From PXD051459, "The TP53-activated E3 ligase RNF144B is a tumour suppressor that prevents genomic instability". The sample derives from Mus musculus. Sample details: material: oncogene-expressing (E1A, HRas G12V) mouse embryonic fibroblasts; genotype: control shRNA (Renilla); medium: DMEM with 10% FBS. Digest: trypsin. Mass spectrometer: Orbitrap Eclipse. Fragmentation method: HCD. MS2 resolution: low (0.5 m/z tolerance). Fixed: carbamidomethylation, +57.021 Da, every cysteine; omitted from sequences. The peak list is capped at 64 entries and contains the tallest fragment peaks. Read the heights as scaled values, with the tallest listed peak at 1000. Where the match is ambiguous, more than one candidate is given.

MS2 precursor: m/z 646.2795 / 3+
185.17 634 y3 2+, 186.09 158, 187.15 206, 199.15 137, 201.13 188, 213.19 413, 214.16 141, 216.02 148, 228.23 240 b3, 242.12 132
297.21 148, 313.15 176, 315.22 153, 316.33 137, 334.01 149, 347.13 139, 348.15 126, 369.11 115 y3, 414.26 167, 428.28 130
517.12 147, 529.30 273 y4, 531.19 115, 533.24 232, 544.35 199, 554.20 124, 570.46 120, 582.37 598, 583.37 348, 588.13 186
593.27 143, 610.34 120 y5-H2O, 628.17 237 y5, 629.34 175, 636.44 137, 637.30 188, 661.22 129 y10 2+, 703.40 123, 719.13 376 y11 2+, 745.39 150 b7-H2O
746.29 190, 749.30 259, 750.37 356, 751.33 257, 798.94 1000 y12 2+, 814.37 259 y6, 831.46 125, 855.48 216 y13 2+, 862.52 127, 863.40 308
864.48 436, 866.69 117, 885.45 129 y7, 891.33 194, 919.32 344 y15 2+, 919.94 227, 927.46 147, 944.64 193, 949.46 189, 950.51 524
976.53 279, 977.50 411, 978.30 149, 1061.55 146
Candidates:
  VGAICDFCEAWVCHGR (0.99)
PTMs: only the fixed ones
Elemental formula: C82H121N25O24S3
Theoretical neutral mass: 1935.8178 Da
Intensity explained: 29%
Source protein: Zinc finger protein 330 (Znf330, Q922H9)
Protein positions: 97-112
Species: Mus musculus
Precursor neutral mass: 1935.817 Da
Peptide ends: one end was not made by the enzyme
Order not shown by the fragments: G2-A3, F7-E9, H14-R16